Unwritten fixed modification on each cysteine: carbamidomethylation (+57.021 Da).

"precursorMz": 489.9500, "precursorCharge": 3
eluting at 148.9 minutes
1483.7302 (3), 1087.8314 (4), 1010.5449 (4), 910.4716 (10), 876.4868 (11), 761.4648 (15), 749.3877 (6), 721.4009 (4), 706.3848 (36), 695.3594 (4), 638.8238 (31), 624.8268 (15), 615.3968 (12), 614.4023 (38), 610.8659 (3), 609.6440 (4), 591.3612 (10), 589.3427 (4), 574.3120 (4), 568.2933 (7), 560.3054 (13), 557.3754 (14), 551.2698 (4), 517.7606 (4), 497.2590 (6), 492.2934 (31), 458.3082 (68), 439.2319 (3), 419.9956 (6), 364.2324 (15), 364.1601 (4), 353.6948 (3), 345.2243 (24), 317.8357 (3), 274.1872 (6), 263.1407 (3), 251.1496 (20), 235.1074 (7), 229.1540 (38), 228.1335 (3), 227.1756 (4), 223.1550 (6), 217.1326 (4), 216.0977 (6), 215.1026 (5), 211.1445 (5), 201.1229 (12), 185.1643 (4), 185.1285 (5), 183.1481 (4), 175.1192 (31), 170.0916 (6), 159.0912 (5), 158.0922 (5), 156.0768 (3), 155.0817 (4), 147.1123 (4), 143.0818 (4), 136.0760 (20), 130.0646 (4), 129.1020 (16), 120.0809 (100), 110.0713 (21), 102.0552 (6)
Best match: HLIQVDFGVLAVR picked at isotope +1
Confidence: 0.90
Other contenders: none in contention
Modified residues: none; Chemical formula: C68H111N19O17; Explained intensity: 61%; Cleavages seen: 11 of 12; Source protein: E3 ubiquitin-protein ligase RNF213 (RNF213, Q63HN8); Location: 1169-1181; Organism: Homo sapiens; Observed mass: 1466.828 Da (M+1 peak)
Assigned peaks:
1483.7302 (3) unassigned, 1087.8314 (4) unassigned, 1010.5449 (4) unassigned, 910.4716 (10) b8, 876.4868 (11) y8, 761.4648 (15) y7, 749.3877 (6) unassigned, 721.4009 (4) unassigned, 706.3848 (36) b6, 695.3594 (4) unassigned, 638.8238 (31) unassigned, 624.8268 (15) unassigned, 615.3968 (12) unassigned, 614.4023 (38) y6, 610.8659 (3) unassigned, 609.6440 (4) unassigned, 591.3612 (10) b5, 589.3427 (4) unassigned, 574.3120 (4) unassigned, 568.2933 (7) unassigned, 560.3054 (13) unassigned, 557.3754 (14) y5, 551.2698 (4) unassigned, 517.7606 (4) unassigned, 497.2590 (6) unassigned, 492.2934 (31) b4, 458.3082 (68) y4, 439.2319 (3) unassigned, 419.9956 (6) unassigned, 364.2324 (15) b3, 364.1601 (4) unassigned, 353.6948 (3) b6^2, 345.2243 (24) y3, 317.8357 (3) unassigned, 274.1872 (6) y2, 263.1407 (3) unassigned, 251.1496 (20) b2, 235.1074 (7) unassigned, 229.1540 (38) unassigned, 228.1335 (3) int(QV), 227.1756 (4) int(LI), 223.1550 (6) a2, 217.1326 (4) unassigned, 216.0977 (6) unassigned, 215.1026 (5) int(VD), 211.1445 (5) unassigned, 201.1229 (12) unassigned, 185.1643 (4) unassigned, 185.1285 (5) int(LA), 183.1481 (4) unassigned, 175.1192 (31) y1, 170.0916 (6) unassigned, 159.0912 (5) unassigned, 158.0922 (5) y1-17, 156.0768 (3) unassigned, 155.0817 (4) unassigned, 147.1123 (4) unassigned, 143.0818 (4) unassigned, 136.0760 (20) unassigned, 130.0646 (4) unassigned, 129.1020 (16) unassigned, 120.0809 (100) F immonium, 110.0713 (21) H immonium, 102.0552 (6) unassigned

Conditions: This sample is of Homo sapiens origin. The peptides come from proteins digested with trypsin. Fragment ions were generated by HCD.